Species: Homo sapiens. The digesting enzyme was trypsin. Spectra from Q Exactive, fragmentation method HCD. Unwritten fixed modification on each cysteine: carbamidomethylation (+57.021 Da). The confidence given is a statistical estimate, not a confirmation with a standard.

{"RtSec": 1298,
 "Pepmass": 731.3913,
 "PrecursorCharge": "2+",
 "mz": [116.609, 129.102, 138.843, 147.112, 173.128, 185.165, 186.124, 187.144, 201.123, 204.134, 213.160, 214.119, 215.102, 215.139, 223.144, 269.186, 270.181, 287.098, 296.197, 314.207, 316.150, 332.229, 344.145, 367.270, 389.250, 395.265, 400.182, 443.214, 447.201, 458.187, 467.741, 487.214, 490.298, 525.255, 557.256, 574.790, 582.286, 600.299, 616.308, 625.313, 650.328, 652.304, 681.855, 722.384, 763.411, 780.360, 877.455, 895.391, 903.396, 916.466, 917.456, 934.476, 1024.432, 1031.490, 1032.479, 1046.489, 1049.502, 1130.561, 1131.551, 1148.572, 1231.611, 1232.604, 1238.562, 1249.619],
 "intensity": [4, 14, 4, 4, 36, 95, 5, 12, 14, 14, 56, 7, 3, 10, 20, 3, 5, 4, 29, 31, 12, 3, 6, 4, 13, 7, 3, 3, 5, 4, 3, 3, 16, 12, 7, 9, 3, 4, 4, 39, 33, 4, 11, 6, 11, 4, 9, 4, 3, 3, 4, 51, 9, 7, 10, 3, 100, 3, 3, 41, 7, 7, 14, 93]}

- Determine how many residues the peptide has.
  Residues: 14.

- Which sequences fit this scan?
  VITVDGNICTGKGK (very strong)

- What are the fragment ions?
  129.102 y1-H2O | 147.112 y1 | 173.128 int TV-CO | 185.165 a2 | 186.124 y2-H2O | 187.144 int IT-CO | 201.123 int TV | 204.134 y2 | 213.160 b2 | 215.102 int VD | 215.139 int IT | 287.098 int DGN | 296.197 b3-H2O | 314.207 b3 | 316.150 int TVD | 332.229 y3 | 389.250 y4 | 395.265 b4-H2O | 400.182 int DGNI | 447.201 int CTGK | 467.741 y9^2+ | 490.298 y5 | 525.255 y10^2+ | 574.790 y11^2+ | 616.308 y12-H2O^2+ | 625.313 y12^2+ | 650.328 y6 | 681.855 y13^2+ | 722.384 precursor-H2O^2+ | 763.411 y7 | 877.455 y8 | 916.466 y9-H2O | 917.456 y9-NH3 | 934.476 y9 | 1031.490 y10-H2O | 1032.479 y10-NH3 | 1049.502 y10 | 1131.551 y11-NH3 | 1148.572 y11 | 1231.611 y12-H2O | 1232.604 y12-NH3 | 1249.619 y12

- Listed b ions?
  b2 and b3.

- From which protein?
  NADH dehydrogenase [ubiquinone] 1 alpha subcomplex subunit 10, mitochondrial (NDUFA10, O95299), residues 59 to 72.